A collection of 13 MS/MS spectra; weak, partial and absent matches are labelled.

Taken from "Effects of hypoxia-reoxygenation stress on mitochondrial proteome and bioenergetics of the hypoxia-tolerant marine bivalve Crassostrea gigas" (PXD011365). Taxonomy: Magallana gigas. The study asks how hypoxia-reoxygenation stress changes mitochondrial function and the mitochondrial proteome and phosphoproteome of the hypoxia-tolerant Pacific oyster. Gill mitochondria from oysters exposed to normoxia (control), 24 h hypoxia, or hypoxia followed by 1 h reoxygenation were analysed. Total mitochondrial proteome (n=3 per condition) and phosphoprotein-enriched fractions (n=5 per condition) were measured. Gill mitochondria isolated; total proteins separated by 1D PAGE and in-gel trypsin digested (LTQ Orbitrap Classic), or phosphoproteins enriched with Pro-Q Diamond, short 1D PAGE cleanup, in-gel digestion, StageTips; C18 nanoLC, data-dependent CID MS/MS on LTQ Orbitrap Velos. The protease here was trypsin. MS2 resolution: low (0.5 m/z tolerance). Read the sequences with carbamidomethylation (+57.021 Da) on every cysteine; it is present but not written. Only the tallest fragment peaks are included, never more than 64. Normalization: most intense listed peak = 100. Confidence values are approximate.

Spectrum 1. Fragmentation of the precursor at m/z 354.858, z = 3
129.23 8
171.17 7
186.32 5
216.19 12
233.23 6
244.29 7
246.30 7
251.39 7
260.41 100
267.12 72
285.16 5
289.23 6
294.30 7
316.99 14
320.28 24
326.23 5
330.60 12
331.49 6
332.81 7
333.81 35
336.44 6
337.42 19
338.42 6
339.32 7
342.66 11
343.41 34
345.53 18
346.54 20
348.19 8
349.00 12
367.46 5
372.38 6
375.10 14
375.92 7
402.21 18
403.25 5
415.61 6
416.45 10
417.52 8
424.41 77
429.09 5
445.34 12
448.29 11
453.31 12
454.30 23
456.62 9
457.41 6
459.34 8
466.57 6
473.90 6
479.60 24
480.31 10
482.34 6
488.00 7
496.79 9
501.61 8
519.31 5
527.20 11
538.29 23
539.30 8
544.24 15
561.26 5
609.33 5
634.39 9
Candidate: no peptide assigned

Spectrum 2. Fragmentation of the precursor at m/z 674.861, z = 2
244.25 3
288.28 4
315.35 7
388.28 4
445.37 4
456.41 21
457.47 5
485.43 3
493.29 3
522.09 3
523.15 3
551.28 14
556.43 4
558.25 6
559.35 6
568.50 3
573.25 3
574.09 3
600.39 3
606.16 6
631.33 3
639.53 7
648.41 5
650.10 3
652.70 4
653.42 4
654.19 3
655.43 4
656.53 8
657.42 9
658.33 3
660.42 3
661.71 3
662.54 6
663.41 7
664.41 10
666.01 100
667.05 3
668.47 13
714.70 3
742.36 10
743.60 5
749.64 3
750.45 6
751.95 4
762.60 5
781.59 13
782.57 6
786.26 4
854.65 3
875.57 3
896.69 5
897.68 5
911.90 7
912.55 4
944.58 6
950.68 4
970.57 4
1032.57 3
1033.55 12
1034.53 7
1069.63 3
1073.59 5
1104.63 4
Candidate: unknown

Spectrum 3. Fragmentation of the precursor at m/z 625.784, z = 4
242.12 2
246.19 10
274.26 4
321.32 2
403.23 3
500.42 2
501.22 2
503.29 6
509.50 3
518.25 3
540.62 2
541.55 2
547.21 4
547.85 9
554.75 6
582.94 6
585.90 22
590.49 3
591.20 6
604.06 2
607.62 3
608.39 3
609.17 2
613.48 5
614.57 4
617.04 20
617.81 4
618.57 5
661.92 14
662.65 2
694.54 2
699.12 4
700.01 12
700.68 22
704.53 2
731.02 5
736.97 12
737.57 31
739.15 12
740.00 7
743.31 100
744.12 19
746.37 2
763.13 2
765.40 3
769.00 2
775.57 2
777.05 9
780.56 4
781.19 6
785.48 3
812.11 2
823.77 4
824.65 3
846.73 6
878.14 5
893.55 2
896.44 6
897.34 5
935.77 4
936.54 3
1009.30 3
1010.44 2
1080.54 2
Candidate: CLEDIDDDQSKERYEESLQK, 98%
Formula: C102H162N28O43S
Theoretical neutral mass: 2499.1071 Da
Cleavages seen: 6 of 19
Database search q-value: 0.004
Annotation: 896.44 y7, 763.13 y12^2+, 878.14 y14^2+, 585.90 y14^3+, 661.92 y16^3+, 700.01 y17^3+, 743.31 y18^3+, 274.26 b2, 403.23 b3, 518.25 b4, 746.37 b6, 246.19 a2

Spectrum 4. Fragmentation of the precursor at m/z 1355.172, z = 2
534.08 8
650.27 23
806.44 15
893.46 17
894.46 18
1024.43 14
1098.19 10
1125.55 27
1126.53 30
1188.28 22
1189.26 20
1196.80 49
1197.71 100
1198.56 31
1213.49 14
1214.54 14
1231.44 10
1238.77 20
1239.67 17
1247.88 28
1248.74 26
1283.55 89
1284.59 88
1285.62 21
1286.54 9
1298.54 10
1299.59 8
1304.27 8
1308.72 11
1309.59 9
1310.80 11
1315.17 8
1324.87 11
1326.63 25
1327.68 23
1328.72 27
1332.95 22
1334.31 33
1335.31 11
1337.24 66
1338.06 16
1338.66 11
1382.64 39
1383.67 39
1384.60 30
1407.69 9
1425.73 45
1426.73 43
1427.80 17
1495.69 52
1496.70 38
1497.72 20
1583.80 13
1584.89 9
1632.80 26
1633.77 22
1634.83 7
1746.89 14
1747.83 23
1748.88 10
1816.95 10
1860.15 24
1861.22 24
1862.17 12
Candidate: unassigned

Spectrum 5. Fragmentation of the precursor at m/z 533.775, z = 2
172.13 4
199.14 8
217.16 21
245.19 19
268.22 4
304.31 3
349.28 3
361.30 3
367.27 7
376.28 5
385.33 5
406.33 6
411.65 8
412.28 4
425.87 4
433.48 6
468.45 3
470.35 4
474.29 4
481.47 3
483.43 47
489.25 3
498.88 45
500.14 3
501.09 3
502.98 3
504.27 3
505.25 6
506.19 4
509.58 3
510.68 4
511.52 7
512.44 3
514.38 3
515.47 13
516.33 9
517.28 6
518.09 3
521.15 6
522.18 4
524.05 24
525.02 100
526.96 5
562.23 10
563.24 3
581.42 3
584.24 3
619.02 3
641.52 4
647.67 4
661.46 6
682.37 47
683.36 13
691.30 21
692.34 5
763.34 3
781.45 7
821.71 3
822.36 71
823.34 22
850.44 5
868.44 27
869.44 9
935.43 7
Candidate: no peptide assigned

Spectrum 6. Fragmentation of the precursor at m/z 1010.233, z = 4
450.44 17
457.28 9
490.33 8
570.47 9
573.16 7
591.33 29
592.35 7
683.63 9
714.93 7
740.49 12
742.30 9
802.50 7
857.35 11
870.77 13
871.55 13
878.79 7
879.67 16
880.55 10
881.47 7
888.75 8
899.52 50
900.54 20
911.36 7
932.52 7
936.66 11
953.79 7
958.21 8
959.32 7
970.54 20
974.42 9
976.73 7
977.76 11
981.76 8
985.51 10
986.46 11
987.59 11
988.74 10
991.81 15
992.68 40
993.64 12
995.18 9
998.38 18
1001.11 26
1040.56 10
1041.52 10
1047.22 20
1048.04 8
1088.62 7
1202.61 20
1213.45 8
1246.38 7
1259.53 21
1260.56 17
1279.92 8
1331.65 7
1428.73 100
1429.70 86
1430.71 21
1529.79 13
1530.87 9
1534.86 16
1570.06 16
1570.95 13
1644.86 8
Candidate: none found

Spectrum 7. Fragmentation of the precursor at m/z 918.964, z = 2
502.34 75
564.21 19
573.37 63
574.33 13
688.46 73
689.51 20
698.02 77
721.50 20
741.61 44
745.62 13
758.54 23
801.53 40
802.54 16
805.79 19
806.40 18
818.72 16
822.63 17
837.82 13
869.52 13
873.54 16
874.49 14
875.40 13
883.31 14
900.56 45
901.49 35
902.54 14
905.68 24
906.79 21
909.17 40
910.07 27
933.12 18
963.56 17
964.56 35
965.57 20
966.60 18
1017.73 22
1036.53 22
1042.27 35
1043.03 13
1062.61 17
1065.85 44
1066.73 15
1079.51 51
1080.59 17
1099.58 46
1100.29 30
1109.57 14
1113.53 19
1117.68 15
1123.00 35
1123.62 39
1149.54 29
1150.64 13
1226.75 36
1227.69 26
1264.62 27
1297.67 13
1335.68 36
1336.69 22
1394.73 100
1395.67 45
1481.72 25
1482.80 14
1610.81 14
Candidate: unidentified

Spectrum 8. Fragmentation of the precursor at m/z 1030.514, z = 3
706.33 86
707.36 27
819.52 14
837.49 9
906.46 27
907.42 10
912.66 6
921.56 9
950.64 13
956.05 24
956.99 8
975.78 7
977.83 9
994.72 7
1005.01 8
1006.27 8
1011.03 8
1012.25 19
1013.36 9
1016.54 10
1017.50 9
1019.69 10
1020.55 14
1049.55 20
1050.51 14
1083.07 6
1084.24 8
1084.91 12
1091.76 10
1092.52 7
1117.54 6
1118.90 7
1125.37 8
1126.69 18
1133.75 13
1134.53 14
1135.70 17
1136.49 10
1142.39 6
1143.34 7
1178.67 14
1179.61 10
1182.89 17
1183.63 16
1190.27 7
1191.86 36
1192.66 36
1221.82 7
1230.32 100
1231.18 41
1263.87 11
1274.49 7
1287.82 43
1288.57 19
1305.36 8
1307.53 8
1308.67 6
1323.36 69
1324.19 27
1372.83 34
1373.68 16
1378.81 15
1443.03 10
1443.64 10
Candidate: no peptide assigned

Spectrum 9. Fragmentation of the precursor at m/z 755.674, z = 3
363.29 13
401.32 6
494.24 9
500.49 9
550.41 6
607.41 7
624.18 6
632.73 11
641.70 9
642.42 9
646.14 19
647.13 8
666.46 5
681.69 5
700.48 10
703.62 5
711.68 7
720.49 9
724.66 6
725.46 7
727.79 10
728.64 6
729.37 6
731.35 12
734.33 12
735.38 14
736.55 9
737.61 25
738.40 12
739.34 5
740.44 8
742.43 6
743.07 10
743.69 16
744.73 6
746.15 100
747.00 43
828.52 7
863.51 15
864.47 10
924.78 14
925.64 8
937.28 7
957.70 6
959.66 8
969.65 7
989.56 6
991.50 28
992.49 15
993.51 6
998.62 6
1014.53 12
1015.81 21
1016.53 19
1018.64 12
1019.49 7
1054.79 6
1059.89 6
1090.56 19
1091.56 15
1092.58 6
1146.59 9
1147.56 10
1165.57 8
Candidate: none found

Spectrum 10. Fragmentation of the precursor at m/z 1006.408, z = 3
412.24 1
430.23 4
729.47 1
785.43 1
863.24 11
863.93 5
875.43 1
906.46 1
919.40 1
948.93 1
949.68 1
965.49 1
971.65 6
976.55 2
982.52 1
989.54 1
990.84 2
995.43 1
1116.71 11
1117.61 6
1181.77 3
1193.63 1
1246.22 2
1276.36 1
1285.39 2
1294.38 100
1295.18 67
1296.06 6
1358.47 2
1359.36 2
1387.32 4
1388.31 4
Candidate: not identified

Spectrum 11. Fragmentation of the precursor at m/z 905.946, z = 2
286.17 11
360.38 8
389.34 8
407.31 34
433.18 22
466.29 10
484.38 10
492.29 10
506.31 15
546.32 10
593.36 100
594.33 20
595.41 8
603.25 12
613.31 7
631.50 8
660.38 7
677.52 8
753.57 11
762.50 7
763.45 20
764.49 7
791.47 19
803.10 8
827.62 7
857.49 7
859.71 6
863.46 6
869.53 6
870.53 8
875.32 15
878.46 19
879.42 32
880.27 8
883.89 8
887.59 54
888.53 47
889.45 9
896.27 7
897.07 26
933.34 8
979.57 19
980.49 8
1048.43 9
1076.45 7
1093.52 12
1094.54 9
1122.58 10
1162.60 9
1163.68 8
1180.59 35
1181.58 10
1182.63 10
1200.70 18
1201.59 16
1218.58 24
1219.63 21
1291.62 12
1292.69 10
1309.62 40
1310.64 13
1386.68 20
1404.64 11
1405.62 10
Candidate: FPCTNPDYKIWIEK, 55%
Annotation: 389.34 y3, 979.57 y7, 506.31 b4, 1076.45 y8-H2O, 603.25 b5-NH3, 1218.58 b10-H2O, 1404.64 b11-H2O, 897.07 p-H2O^2+, 980.49 y7 M+1, 1219.63 b10-H2O M+1

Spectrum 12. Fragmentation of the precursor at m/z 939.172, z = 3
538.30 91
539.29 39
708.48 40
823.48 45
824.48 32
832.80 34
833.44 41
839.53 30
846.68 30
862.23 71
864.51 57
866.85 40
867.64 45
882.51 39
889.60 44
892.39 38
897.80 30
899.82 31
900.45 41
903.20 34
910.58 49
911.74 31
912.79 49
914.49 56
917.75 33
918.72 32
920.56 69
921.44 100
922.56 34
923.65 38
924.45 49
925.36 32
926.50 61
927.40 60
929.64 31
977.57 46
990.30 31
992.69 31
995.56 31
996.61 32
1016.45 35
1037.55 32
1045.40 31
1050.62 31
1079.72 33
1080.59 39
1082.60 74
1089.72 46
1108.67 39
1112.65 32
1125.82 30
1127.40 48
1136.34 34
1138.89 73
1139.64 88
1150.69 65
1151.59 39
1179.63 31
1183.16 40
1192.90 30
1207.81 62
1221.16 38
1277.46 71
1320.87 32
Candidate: unassigned

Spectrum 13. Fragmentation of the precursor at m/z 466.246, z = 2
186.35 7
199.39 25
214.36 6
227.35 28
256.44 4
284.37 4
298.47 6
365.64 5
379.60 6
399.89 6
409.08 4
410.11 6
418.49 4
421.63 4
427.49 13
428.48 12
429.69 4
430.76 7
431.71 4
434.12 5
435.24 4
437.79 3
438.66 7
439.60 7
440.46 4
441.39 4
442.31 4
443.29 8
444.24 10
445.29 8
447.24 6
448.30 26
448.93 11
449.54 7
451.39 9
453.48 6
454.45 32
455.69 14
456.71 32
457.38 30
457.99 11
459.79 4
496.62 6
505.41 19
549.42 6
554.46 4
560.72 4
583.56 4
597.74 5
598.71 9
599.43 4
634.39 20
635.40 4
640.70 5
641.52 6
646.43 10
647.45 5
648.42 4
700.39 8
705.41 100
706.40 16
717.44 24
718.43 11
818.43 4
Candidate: LLAESNER, 70%
Annotation: 418.49 y3, 505.41 y4, 634.39 y5, 705.41 y6, 227.35 b2, 298.47 b3, 427.49 b4, 199.39 a2, 457.38 p-H2O^2+, 635.40 y5 M+1, 706.40 y6 M+1